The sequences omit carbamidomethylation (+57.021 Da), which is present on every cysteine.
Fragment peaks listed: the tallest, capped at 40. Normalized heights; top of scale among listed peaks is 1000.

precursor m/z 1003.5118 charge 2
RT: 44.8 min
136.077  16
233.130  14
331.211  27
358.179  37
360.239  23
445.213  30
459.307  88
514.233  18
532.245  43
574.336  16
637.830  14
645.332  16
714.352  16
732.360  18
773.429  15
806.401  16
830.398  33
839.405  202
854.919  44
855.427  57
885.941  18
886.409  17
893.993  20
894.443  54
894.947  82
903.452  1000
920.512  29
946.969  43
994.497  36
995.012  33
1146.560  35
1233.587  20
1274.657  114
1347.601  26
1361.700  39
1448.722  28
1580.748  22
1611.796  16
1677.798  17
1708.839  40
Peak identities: no assignments
Hits: no reliable match

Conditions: The material is from Homo sapiens. Precursors were fragmented using HCD.